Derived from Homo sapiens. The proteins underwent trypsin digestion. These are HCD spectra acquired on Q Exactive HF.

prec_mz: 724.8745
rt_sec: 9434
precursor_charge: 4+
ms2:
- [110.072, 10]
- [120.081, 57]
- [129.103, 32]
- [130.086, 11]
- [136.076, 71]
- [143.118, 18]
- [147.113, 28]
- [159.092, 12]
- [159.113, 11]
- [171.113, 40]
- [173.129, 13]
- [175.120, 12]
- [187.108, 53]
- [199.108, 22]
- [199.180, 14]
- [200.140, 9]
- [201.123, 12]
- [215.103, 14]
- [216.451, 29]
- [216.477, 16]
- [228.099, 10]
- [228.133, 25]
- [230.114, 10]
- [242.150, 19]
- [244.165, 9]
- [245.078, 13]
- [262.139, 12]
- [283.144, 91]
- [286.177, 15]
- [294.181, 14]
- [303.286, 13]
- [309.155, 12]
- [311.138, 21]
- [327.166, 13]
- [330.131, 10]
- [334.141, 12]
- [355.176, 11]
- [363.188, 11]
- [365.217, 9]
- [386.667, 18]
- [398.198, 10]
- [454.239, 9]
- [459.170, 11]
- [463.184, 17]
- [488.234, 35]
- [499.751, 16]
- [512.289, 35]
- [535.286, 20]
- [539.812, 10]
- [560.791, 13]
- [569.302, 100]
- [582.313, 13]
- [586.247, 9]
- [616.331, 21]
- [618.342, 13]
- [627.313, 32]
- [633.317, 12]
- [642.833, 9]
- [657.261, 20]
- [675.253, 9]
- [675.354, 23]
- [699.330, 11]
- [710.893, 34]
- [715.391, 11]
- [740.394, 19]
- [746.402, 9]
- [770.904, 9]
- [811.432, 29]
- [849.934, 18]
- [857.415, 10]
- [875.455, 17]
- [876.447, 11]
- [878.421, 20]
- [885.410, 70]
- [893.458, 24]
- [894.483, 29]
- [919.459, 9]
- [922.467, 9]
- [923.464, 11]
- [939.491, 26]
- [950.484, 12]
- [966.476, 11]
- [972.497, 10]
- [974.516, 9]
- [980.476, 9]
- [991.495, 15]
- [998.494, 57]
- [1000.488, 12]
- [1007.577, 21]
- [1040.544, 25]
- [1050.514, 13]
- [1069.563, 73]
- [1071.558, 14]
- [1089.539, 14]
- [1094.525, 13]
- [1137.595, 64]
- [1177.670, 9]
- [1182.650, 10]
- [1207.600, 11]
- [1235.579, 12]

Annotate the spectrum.
- y1 +K, 147.113
- y2 +D, 262.139
- y4 +PE, 488.234
- y5 +K, 616.331
- y6 +V, 715.391
- y9 +PWA, 1069.563
- y9^2+, 535.286
- y10 +L, 1182.650
- y14^2+, 770.904
- y16^2+ +GT, 849.934
- y17^2+ +S, 893.458
- b7^2+, 386.667
- b8 +L, 885.410
- b9 +L, 998.494
- b9^2+, 499.751
- y1-H2O, 129.103
- y1-NH3, 130.086
- b6-H2O, 657.261
- b9-H2O, 980.476
- a8, 857.415
- internal SAA, 230.114
- internal PWA, 355.176
- imm. H, 110.072
- imm. F, 120.081
- imm. W, 159.092

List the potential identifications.
FHDTSSPLLISGTSAAELPWAVKPEDK - very high, 99%

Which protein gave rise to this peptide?
Epidermal growth factor receptor substrate 15 (EPS15, P42566), residues 103 to 129.

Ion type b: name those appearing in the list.
b7, b8 and b9.

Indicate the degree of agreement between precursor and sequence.
From the calculated m/z, 724.8736, an error of +1.2 ppm follows.

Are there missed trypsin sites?
No, none.